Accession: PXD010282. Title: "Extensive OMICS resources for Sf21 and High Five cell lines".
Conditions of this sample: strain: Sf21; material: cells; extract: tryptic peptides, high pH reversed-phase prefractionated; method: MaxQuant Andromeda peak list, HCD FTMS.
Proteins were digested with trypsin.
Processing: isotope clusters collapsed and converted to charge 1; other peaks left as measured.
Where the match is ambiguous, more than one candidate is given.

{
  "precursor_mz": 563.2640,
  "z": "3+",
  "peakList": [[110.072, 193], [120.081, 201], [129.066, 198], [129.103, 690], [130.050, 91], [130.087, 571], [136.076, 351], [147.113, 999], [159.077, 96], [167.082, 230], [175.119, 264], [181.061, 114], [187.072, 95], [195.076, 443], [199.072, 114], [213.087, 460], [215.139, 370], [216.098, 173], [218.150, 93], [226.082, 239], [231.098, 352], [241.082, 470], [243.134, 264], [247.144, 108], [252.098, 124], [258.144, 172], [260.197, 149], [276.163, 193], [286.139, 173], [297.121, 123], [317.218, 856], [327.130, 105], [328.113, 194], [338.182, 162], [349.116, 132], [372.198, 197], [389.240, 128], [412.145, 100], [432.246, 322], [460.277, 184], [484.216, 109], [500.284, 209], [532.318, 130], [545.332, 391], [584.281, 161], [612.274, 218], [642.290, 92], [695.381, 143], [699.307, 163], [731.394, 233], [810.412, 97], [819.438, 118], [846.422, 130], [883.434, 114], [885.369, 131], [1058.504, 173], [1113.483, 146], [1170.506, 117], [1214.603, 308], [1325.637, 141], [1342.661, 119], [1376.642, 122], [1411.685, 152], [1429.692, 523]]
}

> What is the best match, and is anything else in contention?
EESQRPDDGELDGLK - 99%

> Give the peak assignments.
147.11 y1+ | 317.22 y3+ | 129.10 y1-H2O+ | 130.09 y1-NH3+ | 1429.69 y13+ | 241.08 b2-H2O+ | 213.09 internal-PD | 545.33 y5+ | 215.14 internal-EL-CO | 231.10 a2+ | 432.25 y4+ | 1214.60 y11+ | 243.13 internal-EL | 731.39 y7+ | 612.27 b5-H2O+ | 372.20 internal-SQR | 328.11 b3-H2O+ | 286.14 internal-LDG | 216.10 internal-SQ | 1058.50 y10+ | 1411.69 y13-H2O+ | 260.20 y2+ | 1325.64 y12-NH3+ | 846.42 y8+ | 1342.66 y12+ | 484.22 internal-RPDD | 159.08 internal-GE-CO | 187.07 internal-GE

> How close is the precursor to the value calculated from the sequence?
With a calculated m/z of 563.2638, the error comes to +0.3 ppm.

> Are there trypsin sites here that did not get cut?
No site was missed.